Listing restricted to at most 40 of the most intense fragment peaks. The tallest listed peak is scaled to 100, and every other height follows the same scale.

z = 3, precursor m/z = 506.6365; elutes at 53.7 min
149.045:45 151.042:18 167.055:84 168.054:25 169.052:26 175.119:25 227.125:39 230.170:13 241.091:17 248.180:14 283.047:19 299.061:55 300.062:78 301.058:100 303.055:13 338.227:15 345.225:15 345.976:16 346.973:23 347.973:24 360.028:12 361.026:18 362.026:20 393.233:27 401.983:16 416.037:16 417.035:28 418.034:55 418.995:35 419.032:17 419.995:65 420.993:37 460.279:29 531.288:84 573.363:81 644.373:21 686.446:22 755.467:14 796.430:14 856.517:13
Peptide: (+229.16)-VMLLSTLGEAVR [high]
PTMs: a TMT 6/10/11-plex tag on the N-terminus; Formula: C64[13C]4H121N16[15N]O19S; Precursor error: +1.8 ppm; Explained intensity: 25%; Bonds covered: 7 of 11; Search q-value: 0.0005; Protein match: EAL domain-containing protein (E8L03_16040, A0ABX6NKX1); Residues: 499-510; Protein's organism: Oceanidesulfovibrio marinus; Stretches of unproven order: V1-M2, S5-T6, G8-E9, A10-V11
Peak identities: y1+ = 175.119, y3+ = 345.225, y5+ = 531.288, y6+ = 644.373, b2+ = 460.279, b3+ = 573.363, b4+ = 686.446, b5-H2O+ = 755.467, b6-H2O+ = 856.517, cleaved tag = 230.170

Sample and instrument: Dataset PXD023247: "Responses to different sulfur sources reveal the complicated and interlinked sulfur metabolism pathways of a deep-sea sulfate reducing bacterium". Species sampled: Oceanidesulfovibrio marinus. The sample: run type: fraction series; strain: CS1; material: cells. Protease used: trypsin. Acquisition details: instrument Q Exactive Plus, fragmentation HCD.